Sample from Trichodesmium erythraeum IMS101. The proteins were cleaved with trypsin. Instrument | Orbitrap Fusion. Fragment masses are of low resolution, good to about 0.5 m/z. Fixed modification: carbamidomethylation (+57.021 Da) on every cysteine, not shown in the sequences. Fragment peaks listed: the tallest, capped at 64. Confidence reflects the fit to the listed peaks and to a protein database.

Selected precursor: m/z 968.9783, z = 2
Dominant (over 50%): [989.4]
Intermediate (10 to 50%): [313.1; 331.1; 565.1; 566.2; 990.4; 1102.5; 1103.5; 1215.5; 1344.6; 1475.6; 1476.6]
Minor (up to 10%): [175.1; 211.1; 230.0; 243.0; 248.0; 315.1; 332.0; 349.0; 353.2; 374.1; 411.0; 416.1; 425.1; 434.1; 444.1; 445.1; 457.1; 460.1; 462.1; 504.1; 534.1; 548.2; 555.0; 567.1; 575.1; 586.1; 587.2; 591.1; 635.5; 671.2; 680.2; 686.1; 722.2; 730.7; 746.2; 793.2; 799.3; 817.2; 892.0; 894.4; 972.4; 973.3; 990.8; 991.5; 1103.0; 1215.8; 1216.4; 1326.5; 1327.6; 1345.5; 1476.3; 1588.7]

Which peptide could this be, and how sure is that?
CSTIMELLPVIDNFER
Assignment confidence: 99%

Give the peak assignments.
  989.4 y8
  990.4 y8 13C
  565.1 y4
  1102.5 y9
  331.1 b3-H2O
  1215.5 y10
  1475.6 y12
  1344.6 y11
  566.2 y4 13C
  434.1 a4 or y3-NH3
  444.1 b4-H2O
  349.0 b3
  175.1 y1
  462.1 b4
  793.2 y6
  1588.7 y13
  575.1 b5-H2O
  680.2 y5
  1345.5 y11 13C
  248.0 b2
  722.2 b6
  817.2 b7-H2O
  1326.5 y11-H2O
  230.0 b2-H2O
  548.2 y4-NH3
  972.4 y8-NH3